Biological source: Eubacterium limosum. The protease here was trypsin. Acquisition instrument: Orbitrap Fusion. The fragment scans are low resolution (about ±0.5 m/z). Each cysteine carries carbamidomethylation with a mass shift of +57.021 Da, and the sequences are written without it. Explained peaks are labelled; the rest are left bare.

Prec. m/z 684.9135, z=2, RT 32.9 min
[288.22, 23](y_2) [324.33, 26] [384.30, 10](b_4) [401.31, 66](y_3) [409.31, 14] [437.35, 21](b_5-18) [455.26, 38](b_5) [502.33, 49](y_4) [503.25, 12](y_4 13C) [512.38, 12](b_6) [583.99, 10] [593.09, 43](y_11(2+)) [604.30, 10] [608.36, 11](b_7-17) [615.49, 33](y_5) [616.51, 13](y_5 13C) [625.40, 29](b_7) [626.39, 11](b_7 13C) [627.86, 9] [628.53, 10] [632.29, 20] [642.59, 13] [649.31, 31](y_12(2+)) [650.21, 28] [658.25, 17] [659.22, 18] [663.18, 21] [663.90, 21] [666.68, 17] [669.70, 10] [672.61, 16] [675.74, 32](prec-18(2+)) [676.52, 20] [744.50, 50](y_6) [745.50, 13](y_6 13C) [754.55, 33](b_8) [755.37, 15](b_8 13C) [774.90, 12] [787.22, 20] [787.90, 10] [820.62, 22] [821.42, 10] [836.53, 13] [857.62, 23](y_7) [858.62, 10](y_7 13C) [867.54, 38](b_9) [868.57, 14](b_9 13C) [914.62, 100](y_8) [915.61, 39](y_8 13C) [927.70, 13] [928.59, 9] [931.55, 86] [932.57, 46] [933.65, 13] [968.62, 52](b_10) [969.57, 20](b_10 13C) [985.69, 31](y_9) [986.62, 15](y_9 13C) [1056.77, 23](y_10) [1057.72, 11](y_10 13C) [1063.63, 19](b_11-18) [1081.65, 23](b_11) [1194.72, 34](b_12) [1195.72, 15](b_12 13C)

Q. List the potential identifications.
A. ALQAAGLEITLIR, probability 99%